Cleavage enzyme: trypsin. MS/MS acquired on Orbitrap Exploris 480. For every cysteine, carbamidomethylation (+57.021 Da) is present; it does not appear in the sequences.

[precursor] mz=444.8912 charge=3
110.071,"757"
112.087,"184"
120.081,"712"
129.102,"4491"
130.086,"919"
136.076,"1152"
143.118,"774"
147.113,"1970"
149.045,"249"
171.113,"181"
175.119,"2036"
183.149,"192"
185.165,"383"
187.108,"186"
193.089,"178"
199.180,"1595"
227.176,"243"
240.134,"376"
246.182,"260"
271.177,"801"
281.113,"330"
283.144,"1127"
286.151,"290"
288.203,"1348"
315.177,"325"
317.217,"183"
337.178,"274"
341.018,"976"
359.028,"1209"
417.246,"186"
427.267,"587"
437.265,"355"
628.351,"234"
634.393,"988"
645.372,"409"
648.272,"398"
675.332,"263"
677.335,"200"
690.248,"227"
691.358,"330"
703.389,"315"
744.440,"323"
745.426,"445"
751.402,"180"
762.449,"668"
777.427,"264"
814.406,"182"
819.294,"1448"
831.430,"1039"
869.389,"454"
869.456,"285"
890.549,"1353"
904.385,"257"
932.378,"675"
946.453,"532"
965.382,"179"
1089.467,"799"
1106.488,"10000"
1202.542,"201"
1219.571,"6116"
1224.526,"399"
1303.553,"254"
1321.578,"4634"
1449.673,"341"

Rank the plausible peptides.
LICDREEEIR
Estimated confidence: 0.99

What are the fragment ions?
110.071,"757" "none"
112.087,"184" "Imm-R-17"
120.081,"712" "none"
129.102,"4491" "none"
130.086,"919" "none"
136.076,"1152" "none"
143.118,"774" "none"
147.113,"1970" "none"
149.045,"249" "none"
171.113,"181" "none"
175.119,"2036" "y1"
183.149,"192" "none"
185.165,"383" "none"
187.108,"186" "none"
193.089,"178" "none"
199.180,"1595" "a2"
227.176,"243" "b2"
240.134,"376" "none"
246.182,"260" "none"
271.177,"801" "y2-17"
281.113,"330" "none"
283.144,"1127" "none"
286.151,"290" "internal RE"
288.203,"1348" "y2"
315.177,"325" "none"
317.217,"183" "none"
337.178,"274" "none"
341.018,"976" "none"
359.028,"1209" "none"
417.246,"186" "y3"
427.267,"587" "none"
437.265,"355" "none"
628.351,"234" "none"
634.393,"988" "none"
645.372,"409" "none"
648.272,"398" "none"
675.332,"263" "y5"
677.335,"200" "none"
690.248,"227" "none"
691.358,"330" "none"
703.389,"315" "none"
744.440,"323" "none"
745.426,"445" "none"
751.402,"180" "none"
762.449,"668" "none"
777.427,"264" "none"
814.406,"182" "y6-17"
819.294,"1448" "none"
831.430,"1039" "y6"
869.389,"454" "none"
869.456,"285" "none"
890.549,"1353" "none"
904.385,"257" "none"
932.378,"675" "none"
946.453,"532" "y7"
965.382,"179" "none"
1089.467,"799" "y8-17"
1106.488,"10000" "y8"
1202.542,"201" "y9-17"
1219.571,"6116" "y9"
1224.526,"399" "none"
1303.553,"254" "none"
1321.578,"4634" "none"
1449.673,"341" "none"
Probable second peptide in the scan: KQGFIAVK (2+), giving y1 (147.113), y2 (246.182), y3 (317.217), y6 (634.393), b6 (645.372), b7 (744.440), y7 (762.449)